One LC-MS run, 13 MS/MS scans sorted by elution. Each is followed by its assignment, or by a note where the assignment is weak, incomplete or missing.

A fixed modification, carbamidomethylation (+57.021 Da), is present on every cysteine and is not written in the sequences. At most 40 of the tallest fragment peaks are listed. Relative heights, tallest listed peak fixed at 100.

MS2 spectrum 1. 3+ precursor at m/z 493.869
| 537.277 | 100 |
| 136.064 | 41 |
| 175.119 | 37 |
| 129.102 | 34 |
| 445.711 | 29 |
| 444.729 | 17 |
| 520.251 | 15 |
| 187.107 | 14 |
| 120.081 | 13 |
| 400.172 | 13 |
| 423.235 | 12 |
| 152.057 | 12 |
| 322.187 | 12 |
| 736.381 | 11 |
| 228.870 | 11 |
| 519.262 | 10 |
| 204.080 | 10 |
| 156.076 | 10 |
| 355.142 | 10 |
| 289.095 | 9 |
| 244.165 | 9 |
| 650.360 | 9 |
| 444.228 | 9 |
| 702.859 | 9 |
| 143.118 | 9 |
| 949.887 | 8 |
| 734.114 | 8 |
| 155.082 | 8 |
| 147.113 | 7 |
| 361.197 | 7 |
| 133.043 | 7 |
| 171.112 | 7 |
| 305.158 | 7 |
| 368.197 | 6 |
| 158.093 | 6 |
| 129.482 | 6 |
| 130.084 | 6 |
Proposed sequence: SKS[Phospho]CDDGLNTFR
Match probability: 45%
Runners-up: S[Phospho]KSCDDGLNTFR (confidence 40%)
Localization is not certain.
Species: Homo sapiens
Measured neutral mass: 1478.585 Da
Fragment annotation for the first candidate:
537.277  y4
175.119  y1
520.251  y4-NH3
120.081  imm. F
423.235  y3
322.187  y2
519.262  y4-H2O
650.360  y5
143.118  int(GL-CO)
133.043  imm. C(cam)
171.112  int(GL)
305.158  y2-NH3
158.093  y1-NH3

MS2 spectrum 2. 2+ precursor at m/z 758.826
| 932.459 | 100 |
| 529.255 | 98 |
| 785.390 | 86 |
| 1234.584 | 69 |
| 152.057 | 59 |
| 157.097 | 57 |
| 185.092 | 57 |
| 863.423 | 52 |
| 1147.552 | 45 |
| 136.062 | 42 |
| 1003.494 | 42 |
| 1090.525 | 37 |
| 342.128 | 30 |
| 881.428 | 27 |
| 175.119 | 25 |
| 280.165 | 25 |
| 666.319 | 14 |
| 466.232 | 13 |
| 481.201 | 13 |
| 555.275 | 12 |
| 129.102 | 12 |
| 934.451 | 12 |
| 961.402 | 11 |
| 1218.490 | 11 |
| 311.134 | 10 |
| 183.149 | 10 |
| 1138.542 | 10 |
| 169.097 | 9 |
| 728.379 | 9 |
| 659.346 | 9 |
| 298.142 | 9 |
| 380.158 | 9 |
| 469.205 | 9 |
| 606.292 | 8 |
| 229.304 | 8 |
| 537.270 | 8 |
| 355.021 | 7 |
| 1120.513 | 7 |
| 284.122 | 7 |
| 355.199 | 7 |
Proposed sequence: SPSGSAFGS[Phospho]QENLR
Match probability: 99%
Runners-up: none
Matched intensity: 52%
Cleavages seen: 3 of 13
Species: Homo sapiens
Measured neutral mass: 1515.637 Da
Order taken from the database: S1-P2, S3-S9, Q10-L13
Fragment annotation:
932.459  y8-H3PO4
785.390  y7-H3PO4
1234.584  y12-H3PO4
157.097  a2
185.092  b2
1147.552  y11-H3PO4
1003.494  y9-H3PO4
1090.525  y10-H3PO4
175.119  y1
666.319  y13-H3PO4++
311.134  b4-H2O
728.379  y6-H3PO4
659.346  y5
469.205  b6-H2O

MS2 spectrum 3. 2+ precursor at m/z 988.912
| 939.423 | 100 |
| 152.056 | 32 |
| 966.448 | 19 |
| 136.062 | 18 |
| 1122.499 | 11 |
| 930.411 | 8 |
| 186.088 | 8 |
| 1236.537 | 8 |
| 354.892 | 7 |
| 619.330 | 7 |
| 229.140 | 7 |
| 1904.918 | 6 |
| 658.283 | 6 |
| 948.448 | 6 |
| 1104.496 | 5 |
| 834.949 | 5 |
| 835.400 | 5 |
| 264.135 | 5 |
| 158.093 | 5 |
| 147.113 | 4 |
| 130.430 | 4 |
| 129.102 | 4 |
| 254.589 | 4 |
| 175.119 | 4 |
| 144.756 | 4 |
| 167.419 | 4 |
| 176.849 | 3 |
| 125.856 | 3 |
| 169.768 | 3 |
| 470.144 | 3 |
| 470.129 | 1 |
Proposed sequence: NATDLQNS[Phospho]SMSEEELTK
Match probability: 45%
Runners-up: NATDLQNSS[Phospho]MSEEELTK (confidence 40%); anything else (confidence 15%)
Localization is not certain.
Species: Homo sapiens
Measured neutral mass: 1975.809 Da
Fragment annotation for the first candidate:
966.448  y8
1122.499  y10-H3PO4
186.088  b2
1236.537  y11-H3PO4
619.330  y5
948.448  y8-H2O
835.400  y7
158.093  a2
147.113  y1
129.102  y1-H2O

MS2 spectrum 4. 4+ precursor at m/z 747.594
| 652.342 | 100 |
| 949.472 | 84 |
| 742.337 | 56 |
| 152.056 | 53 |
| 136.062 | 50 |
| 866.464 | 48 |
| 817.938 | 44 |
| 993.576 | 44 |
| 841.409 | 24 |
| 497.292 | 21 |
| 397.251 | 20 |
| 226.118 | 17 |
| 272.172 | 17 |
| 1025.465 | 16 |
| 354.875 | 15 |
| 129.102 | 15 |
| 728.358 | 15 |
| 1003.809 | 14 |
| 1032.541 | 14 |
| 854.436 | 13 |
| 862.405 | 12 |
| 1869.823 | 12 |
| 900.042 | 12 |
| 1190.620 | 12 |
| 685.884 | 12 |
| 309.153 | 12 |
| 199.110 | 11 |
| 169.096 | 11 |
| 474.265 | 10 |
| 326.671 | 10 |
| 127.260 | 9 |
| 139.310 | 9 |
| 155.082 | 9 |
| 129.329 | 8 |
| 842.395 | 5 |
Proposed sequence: [Acetyl]-ADANKAEVPGATGGDS[Phospho]PHLQPAEPPGEPR
Match probability: 75%
Runners-up: [Acetyl]-ADANKAEVPGAT[Phospho]GGDSPHLQPAEPPGEPR (confidence 15%)
Localization is not certain.
Species: Homo sapiens
Measured neutral mass: 2986.347 Da
Fragment annotation for the first candidate:
652.342  y6
949.472  y9
742.337  b7
841.409  b8
226.118  int(PGA)
272.172  y2
1025.465  y20++
1190.620  y11
326.671  y6++

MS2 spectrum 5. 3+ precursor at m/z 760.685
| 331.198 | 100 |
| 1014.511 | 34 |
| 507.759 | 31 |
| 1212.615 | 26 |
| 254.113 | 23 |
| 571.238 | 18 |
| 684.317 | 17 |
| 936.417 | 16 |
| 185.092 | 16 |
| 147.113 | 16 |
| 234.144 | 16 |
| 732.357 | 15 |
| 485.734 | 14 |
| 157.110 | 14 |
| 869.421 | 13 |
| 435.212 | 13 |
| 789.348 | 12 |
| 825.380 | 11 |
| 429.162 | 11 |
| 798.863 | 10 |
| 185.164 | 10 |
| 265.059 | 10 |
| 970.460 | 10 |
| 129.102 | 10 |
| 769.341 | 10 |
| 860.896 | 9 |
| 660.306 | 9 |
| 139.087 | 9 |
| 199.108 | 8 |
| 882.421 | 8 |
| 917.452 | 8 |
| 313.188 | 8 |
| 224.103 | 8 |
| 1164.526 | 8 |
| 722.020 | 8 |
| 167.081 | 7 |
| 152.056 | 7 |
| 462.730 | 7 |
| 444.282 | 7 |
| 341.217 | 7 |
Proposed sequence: S[Phospho]PSTTYLHTPTPSEDAAIPSK
Match probability: 80%
Runners-up: SPS[Phospho]TTYLHTPTPSEDAAIPSK (confidence 10%); SPSTT[Phospho]YLHTPTPSEDAAIPSK (confidence 5%)
Localization is not certain.
Species: Homo sapiens
Measured neutral mass: 2279.033 Da
Fragment annotation for the first candidate:
331.198  y3
1014.511  y10
507.759  y10++
1212.615  y12
254.113  b3-H3PO4
571.238  int(PSEDAA)
185.092  int(PS)
147.113  y1
234.144  y2
732.357  b7-H3PO4
485.734  b9-H3PO4++
869.421  b8-H3PO4
435.212  b8-H3PO4++
429.162  int(PSED)
798.863  b15-H3PO4++
265.059  b2
970.460  b9-H3PO4
129.102  y1-H2O
199.108  int(TP)
917.452  y9
313.188  y3-H2O
167.081  b2-H3PO4
444.282  y4

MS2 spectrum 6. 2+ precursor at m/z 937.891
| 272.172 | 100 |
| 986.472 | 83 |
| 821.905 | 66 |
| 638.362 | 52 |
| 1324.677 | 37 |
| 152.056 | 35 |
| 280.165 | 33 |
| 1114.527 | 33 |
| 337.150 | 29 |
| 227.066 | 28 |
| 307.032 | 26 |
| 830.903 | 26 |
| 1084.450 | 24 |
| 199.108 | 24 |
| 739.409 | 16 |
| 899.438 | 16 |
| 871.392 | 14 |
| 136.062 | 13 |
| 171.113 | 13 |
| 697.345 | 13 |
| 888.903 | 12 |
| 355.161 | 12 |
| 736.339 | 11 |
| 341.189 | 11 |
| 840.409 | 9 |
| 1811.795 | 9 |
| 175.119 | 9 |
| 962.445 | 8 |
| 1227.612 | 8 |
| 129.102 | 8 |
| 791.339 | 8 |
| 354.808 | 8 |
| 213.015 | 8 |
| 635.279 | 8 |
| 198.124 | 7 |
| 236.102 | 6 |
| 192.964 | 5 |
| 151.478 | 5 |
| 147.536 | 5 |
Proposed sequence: TPSS[Phospho]PLQSCTPSLS[Phospho]PR
Match probability: 75%
Runners-up: TPS[Phospho]SPLQSCTPSLS[Phospho]PR (confidence 15%)
Localization is not certain.
Species: Homo sapiens
Measured neutral mass: 1873.767 Da
Fragment annotation for the first candidate:
272.172  y2
986.472  y9-H3PO4
638.362  y6-H3PO4
1324.677  y12-H3PO4
1114.527  y10-H3PO4
1084.450  y9
199.108  b2
739.409  y7-H3PO4
899.438  y8-H3PO4
171.113  a2
888.903  prec-H3PO4++
355.161  b4-H3PO4
736.339  y6
341.189  y3-H3PO4
175.119  y1
1227.612  y11-H3PO4
791.339  b7

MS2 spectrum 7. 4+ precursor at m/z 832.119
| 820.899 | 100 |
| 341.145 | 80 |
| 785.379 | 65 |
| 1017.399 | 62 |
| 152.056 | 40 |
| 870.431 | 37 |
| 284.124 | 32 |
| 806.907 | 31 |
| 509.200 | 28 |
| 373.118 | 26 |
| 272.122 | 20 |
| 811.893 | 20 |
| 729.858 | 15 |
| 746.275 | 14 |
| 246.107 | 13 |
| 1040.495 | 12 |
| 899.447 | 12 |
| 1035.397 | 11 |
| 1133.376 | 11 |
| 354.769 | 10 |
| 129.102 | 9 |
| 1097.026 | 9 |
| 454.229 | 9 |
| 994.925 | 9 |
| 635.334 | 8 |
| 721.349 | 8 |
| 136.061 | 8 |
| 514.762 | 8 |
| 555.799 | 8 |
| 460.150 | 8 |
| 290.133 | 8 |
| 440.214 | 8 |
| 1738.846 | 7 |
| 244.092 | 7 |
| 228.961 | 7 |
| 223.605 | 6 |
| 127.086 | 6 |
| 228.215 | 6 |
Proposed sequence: KYTELPHGAISEDQAVGPADIPCDSTGQTST[Phospho]
Match probability: 65%
Runners-up: KYTELPHGAISEDQAVGPADIPCDSTGQTS[Phospho]T (confidence 10%); KYTELPHGAISEDQAVGPADIPCDSTGQT[Phospho]ST (confidence 5%); anything else (confidence 20%)
Localization is not certain.
Measured neutral mass: 3324.447 Da
Fragment annotation for the first candidate:
820.899  b15++
341.145  int(GPAD)
785.379  b14++
870.431  b16++
284.124  int(PAD)
373.118  int(PCD)
811.893  b15-H2O++
246.107  int(STG)
1040.495  b20++
1035.397  y10-H3PO4
1133.376  y10
1097.026  b21++
635.334  b5
721.349  b13++
555.799  b10++
460.150  int(PCDS)
290.133  y3-H3PO4

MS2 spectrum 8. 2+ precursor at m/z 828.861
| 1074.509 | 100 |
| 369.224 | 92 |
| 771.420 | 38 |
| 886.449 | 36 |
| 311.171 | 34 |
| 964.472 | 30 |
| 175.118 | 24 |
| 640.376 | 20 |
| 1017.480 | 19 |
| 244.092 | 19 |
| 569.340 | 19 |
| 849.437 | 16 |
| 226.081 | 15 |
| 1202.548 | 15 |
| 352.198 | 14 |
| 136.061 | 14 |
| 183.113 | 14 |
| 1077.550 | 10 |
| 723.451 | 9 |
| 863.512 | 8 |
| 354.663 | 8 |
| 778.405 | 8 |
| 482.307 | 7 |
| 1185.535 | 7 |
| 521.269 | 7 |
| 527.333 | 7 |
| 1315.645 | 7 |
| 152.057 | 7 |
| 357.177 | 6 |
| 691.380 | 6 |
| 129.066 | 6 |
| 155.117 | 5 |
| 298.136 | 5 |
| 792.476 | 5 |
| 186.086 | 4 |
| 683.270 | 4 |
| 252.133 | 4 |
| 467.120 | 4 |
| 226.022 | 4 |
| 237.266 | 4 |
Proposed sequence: SS[Phospho]SLQGMDMASLPPR
Match probability: 45%
Runners-up: S[Phospho]SSLQGMDMASLPPR (confidence 30%); SSS[Phospho]LQGMDMASLPPR (confidence 25%)
Localization is not certain.
Species: Homo sapiens
Measured neutral mass: 1655.707 Da
Fragment annotation for the first candidate:
1074.509  y10
369.224  y3
771.420  y7
886.449  y8
175.118  y1
640.376  y6
1017.480  y9
244.092  b3-H3PO4
569.340  y5
352.198  y3-NH3
482.307  y4
1185.535  y11-NH3
1315.645  y12
357.177  b4-H3PO4
186.086  int(QG)

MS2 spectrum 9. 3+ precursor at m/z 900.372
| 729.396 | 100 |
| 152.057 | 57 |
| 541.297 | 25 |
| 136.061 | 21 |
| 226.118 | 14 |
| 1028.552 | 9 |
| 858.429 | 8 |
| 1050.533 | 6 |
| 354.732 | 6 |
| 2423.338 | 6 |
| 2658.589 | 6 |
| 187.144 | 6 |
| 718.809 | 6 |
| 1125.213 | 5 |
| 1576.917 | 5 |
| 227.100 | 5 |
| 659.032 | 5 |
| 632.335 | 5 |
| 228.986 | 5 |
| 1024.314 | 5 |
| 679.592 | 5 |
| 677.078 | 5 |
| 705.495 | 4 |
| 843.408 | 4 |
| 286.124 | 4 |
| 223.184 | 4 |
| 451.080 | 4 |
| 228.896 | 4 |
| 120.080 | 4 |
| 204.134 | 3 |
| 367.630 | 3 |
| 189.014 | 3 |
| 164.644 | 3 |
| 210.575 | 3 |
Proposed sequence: EESPQCSENQSS[Phospho]PMGLEPPMSLGK
Match probability: 25%
Runners-up: EES[Phospho]PQCSENQSSPMGLEPPMSLGK (confidence 20%); EESPQCSENQS[Phospho]SPMGLEPPMSLGK (confidence 5%); anything else (confidence 50%)
Localization is not certain.
Measured neutral mass: 2698.094 Da
Fragment annotation for the first candidate:
729.396  y7
1028.552  y10
858.429  y8
632.335  y6
286.124  int(PMG)
204.134  y2

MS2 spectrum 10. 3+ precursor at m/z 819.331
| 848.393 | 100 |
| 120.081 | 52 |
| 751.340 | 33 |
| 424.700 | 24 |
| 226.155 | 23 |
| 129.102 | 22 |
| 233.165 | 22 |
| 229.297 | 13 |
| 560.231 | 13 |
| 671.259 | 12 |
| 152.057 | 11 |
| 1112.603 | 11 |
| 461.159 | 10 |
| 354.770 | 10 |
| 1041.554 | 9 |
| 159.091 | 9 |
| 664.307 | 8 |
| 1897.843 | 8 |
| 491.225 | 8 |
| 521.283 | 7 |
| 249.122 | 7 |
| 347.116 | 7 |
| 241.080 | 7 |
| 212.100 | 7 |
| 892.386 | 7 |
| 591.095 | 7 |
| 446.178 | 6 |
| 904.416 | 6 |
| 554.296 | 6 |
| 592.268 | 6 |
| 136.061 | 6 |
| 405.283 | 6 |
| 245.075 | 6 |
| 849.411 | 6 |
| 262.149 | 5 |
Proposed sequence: WCNVQSTQDEFEELTM[Oxidation]S[Phospho]QK
Match probability: 75%
Runners-up: WCNVQSTQDEFEELT[Phospho]M[Oxidation]SQK (confidence 10%)
Localization is not certain.
Species: Homo sapiens
Measured neutral mass: 2454.971 Da
Fragment annotation for the first candidate:
120.081  imm. F
129.102  y1-H2O
560.231  b4
671.259  b5-NH3
461.159  b3
159.091  imm. W
1897.843  y16-H3PO4
491.225  y4-H3PO4
347.116  b2
592.268  y5-H3PO4

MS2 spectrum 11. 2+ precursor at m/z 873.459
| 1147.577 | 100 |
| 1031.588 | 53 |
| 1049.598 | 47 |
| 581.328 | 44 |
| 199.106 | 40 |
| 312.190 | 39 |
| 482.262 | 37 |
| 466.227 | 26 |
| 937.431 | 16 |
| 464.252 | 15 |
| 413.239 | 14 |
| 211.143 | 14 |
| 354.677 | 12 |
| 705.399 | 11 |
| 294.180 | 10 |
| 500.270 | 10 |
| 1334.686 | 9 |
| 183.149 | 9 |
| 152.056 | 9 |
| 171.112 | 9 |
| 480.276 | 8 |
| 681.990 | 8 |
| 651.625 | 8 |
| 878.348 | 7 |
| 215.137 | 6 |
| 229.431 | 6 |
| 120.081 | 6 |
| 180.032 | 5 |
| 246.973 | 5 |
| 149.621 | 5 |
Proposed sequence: TPITSVPLGPLASS[Phospho]PTK
Match probability: 45%
Runners-up: TPITSVPLGPLASSPT[Phospho]K (confidence 20%); TPITSVPLGPLAS[Phospho]SPTK (confidence 20%)
Localization is not certain.
Species: Homo sapiens
Measured neutral mass: 1744.903 Da
Fragment annotation for the first candidate:
1147.577  y11
1049.598  y11-H3PO4
581.328  b6-H2O
199.106  b2
312.190  b3
482.262  b5-H2O
937.431  y9
413.239  b4
211.143  int(PI)
294.180  b3-H2O
500.270  b5
183.149  int(PI-CO)
171.112  a2
215.137  int(IT)

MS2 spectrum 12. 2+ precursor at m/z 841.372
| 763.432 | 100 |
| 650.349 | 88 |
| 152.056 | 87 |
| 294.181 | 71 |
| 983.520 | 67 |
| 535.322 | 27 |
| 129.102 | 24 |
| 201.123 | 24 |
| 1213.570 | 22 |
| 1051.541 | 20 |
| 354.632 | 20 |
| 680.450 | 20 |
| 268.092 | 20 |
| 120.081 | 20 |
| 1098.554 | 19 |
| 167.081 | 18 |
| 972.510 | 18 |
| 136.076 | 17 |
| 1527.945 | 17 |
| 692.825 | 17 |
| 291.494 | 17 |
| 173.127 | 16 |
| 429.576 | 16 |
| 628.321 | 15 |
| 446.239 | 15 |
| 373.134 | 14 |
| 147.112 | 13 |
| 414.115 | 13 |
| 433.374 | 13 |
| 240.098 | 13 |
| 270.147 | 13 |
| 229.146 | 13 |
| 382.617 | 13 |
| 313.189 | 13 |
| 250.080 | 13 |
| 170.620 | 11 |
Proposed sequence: LSS[Phospho]TDDGYIDLQFK
Match probability: 80%
Runners-up: LSST[Phospho]DDGYIDLQFK (confidence 10%); LS[Phospho]STDDGYIDLQFK (confidence 5%)
Localization is not certain.
Species: Homo sapiens
Measured neutral mass: 1680.729 Da
Fragment annotation for the first candidate:
763.432  y6
650.349  y5
294.181  y2
983.520  y8
535.322  y4
129.102  y1-H2O
201.123  b2
1213.570  y10
120.081  imm. F
1098.554  y9
136.076  imm. Y
173.127  a2
147.112  y1
270.147  b3-H3PO4

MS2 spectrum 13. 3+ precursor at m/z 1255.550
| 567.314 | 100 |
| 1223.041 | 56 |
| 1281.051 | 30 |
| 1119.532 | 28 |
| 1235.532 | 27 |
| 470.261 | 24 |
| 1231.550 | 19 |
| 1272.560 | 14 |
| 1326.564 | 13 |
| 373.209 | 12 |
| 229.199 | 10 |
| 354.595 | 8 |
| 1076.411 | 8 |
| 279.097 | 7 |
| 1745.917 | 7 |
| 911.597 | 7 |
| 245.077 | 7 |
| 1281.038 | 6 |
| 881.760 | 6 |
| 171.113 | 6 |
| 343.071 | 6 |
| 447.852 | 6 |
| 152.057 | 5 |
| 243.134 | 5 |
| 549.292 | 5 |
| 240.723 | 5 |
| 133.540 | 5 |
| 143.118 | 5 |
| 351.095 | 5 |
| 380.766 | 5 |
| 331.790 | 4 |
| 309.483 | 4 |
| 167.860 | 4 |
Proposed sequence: GLLEDEADYVVPVEDNDENYIHPTESSS[Phospho]PPPEK
Match probability: 35%
Runners-up: GLLEDEADYVVPVEDNDENYIHPTES[Phospho]SSPPPEK (confidence 15%); GLLEDEADYVVPVEDNDENYIHPTESS[Phospho]SPPPEK (confidence 10%); anything else (confidence 40%)
Localization is not certain.
Measured neutral mass: 3763.628 Da
Fragment annotation for the first candidate:
567.314  y5
470.261  y4
373.209  y3
279.097  int(DY)
245.077  int(ED)
1281.038  y22++
171.113  b2
243.134  int(LE)
143.118  a2

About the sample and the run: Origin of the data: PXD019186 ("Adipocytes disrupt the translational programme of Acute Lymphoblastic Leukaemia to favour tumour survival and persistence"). Species of origin: Homo sapiens. The study asks how bone marrow adipocytes change the signalling of acute lymphoblastic leukaemia cells. Nalm-6 cells were co-cultured with 3T3-L1 adipocytes or pre-adipocytes for 24 or 72 h, then profiled by label-free phosphoproteomics. There were two biological replicates per condition, each injected twice. Protease for the digest: trypsin. MS/MS acquired on Q Exactive.